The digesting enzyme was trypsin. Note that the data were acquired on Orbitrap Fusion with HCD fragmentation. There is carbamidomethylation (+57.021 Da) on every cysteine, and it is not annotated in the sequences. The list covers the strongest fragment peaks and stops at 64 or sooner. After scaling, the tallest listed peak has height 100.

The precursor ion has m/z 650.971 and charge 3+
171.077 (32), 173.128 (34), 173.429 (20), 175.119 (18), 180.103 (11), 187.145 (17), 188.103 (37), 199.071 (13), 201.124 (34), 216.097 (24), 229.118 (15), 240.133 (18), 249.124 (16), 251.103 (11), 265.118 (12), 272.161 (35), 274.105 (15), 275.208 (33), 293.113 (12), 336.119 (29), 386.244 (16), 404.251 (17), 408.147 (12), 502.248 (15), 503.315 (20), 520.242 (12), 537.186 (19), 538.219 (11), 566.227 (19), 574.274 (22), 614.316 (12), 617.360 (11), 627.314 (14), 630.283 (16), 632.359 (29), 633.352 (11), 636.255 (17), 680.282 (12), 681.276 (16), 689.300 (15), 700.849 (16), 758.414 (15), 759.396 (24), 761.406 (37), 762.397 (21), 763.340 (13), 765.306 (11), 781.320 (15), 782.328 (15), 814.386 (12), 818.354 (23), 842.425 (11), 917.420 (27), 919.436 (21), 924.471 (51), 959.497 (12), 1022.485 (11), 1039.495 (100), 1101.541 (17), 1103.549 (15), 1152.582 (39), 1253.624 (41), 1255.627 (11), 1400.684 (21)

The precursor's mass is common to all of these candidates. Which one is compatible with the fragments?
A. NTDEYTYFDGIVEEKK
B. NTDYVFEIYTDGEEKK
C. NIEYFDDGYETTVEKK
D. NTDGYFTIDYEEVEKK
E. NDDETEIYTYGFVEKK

NTDGYFTIDYEEVEKK, listed as D. Count the b and y ions that match: 5 for A, 3 for B, 5 for C, 14 for D and 3 for E.

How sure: firm
Fragment ions:
a2 188.10
b2-NH3 199.07
ID-CO internal 201.12
b2 216.10
ID internal 229.12
FT internal 249.12
YE-CO internal 265.12
TDG internal 274.11
y2 275.21
YE internal 293.11
DGY internal 336.12
y3-H2O 386.24
y3 404.25
y4 503.32
y8++ 520.24
DYEE internal 537.19
y10++ 627.31
y5 632.36
y11++ 700.85
y6 761.41
b7-H2O 781.32
b7-H2O M+1 782.33
y7 924.47
y8-NH3 1022.49
y8 1039.50
y9 1152.58
y10 1253.62
y11 1400.68